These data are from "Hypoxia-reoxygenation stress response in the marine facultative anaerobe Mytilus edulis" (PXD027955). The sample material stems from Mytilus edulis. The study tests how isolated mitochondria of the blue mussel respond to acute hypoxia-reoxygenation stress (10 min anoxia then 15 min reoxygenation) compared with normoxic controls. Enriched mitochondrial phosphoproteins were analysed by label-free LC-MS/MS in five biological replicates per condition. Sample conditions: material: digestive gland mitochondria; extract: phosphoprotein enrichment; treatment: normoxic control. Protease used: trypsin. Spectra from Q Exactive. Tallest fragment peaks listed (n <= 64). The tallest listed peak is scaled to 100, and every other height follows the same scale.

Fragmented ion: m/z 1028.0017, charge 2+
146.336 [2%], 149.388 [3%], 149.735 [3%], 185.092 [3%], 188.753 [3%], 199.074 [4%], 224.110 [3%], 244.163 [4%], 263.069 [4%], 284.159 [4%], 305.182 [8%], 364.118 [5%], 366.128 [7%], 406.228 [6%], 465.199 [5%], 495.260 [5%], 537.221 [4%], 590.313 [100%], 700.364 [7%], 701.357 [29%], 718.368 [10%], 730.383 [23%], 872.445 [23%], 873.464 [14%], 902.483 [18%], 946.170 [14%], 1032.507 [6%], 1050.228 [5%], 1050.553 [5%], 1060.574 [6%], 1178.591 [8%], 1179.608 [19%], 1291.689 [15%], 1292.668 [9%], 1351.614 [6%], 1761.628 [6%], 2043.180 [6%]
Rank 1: VTTM[Oxidation]DAELEFAIQPSTTGK 0.90
Modifications: oxidation on M4 | Formula: C88H143N21O33S | Theoretical neutral mass: 2053.9878 Da | Intensity explained: 54% | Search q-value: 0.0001 | Measured neutral mass: 2053.989 Da | Order not shown by the fragments: V1-E7, E9-F10, A11-I12, P14-S15, T17-K19
Peak labels: 590.313 -> y6, 701.357 -> y7-NH3, 902.483 -> y9, 1291.689 -> y12, 718.368 -> y7, 1178.591 -> y11, 305.182 -> y3, 700.364 -> y7-H2O, 406.228 -> y4, 364.118 -> int TM[Oxidation]D, 263.069 -> int M[Oxidation]D, 284.159 -> b3-H2O, 185.092 -> int PS